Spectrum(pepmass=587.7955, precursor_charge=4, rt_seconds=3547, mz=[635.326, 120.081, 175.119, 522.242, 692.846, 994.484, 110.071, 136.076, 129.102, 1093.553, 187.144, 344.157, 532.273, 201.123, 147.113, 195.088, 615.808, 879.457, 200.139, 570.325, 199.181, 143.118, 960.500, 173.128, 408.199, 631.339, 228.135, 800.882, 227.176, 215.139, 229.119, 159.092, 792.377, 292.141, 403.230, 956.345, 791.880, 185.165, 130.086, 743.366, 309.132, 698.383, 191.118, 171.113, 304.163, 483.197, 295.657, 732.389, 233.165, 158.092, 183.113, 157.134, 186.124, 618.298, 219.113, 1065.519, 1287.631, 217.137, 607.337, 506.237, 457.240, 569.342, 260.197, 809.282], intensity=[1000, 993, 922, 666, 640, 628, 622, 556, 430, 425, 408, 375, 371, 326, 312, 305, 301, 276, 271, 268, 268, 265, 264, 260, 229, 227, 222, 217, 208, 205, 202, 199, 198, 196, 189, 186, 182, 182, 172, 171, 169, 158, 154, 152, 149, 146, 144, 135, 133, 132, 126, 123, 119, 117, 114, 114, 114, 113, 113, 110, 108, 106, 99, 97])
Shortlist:
#1 GHNVNIIDTPGHVDFTVEVER - 99%
Mods: none; Precursor error: -1.2 ppm; Share of listed intensity explained: 67%; Bond coverage: 19 of 20; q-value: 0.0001; From protein: Elongation factor G (fusA, A0A857DG05); Residues: 74-94; Neutral mass: 2347.153 Da; Order not shown by the fragments: G1-H2
What each peak is: imm(H) 110.071, imm(F) 120.081, y1-NH3 158.092, int TV-CO 173.128, y1 175.119, int TV-H2O 183.113, b2 195.088, int II-CO 199.181, int NI-CO 200.139, int TV 201.123, int II 227.176, int NI 228.135, int ID 229.119, int PGH 292.141, y2 304.163, b3 309.132, y3 403.230, b4 408.199, int PGHVD 506.237, b5 522.242, y4 532.273, y10++ 615.808, b6-NH3 618.298, y5 631.339, b6 635.326, y12++ 692.846, y6 732.389, y13++ 743.366, y14-H2O++ 791.880, y14-NH3++ 792.377, y14++ 800.882, y7 879.457, y8 994.484, y9 1093.553, y11 1287.631

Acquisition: The sample analysed here came from Dehalobacter restrictus. The enzyme used for digestion was trypsin. Instrument used: Orbitrap Exploris 480. Fragmentation used: HCD.